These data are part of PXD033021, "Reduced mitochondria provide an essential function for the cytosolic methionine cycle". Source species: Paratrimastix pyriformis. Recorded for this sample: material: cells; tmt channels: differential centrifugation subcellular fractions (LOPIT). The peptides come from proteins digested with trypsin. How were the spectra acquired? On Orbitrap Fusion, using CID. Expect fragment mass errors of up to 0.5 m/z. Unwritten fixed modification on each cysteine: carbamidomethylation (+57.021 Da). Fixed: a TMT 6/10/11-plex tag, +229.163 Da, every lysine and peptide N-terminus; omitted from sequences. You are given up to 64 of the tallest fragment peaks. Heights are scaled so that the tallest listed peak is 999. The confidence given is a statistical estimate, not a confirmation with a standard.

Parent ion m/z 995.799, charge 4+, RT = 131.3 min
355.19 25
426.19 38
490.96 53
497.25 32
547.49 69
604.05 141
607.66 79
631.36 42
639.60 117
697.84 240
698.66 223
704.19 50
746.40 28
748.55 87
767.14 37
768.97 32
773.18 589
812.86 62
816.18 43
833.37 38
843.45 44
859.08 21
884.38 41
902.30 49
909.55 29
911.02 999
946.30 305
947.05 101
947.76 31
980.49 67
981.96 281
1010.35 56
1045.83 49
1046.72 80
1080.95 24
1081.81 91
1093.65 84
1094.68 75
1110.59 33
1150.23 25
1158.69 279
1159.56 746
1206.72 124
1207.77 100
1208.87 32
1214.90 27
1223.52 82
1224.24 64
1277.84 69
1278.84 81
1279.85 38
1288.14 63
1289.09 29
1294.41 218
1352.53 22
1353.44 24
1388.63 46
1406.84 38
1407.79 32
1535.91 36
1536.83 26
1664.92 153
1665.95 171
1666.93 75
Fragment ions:
* 843.45 = y6
* 748.55 = y10++
* 911.02 = y13++
* 981.96 = y15++
* 1158.69 = y18++
* 773.18 = y18+++
* 1223.52 = y19++
* 1352.53 = y21++
* 909.55 = b6
* 980.49 = b7
* 1093.65 = b8
* 1206.72 = b9
* 604.05 = b9++
* 1277.84 = b10
* 639.60 = b10++
* 1406.84 = b11
* 1535.91 = b12
* 1664.92 = b13
* 1278.84 = y20-H2O++
* 697.84 = y16+++ or y9++
* 1207.77 = b9 M+1
* 1407.79 = b11 M+1
* 1536.83 = b12 M+1
* 1665.95 = b13 M+1
Rank 1: IGTNMYALLAEEEPQEAAPVQTPPKPVAAEK
Confidence: almost certain
Next best: none found
Elemental formula: C170[13C]12H294N39[15N]3O54S; Calculated mass: 3979.1585 Da; Protein match: Hyaluronan/mRNA-binding protein domain-containing protein (PAPYR_10430, A0ABQ8U5Z8); Organism: Paratrimastix pyriformis; Observed mass: 3979.167 Da